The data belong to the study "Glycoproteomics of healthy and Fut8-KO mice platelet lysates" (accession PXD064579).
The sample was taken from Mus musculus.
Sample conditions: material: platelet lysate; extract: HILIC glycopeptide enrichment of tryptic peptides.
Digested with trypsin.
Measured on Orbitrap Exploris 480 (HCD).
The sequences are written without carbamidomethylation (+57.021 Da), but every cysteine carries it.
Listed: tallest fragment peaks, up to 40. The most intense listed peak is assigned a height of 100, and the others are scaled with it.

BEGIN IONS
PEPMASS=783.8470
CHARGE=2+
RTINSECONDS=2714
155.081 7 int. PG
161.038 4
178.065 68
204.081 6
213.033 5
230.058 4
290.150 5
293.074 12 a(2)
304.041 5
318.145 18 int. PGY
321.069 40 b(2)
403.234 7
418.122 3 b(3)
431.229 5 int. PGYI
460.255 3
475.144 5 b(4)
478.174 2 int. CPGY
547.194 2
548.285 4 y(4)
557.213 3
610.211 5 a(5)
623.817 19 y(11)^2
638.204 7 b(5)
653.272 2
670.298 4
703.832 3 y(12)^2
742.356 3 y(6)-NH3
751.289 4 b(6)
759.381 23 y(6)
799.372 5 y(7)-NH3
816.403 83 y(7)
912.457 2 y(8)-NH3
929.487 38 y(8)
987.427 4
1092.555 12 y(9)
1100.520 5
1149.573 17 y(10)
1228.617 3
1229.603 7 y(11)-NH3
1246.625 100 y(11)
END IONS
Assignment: CCPGYIGPNCQLK - very high
Chemical formula: C65H103N19O20S3 | Monoisotopic mass: 1565.6789 Da | Precursor mass error: +0.4 ppm | Explained intensity: 76% | Backbone bonds with an ion: 8 of 12 | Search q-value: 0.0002 | Protein match: Multimerin-1 (Mmrn1, B2RPV6) | Location: 256-268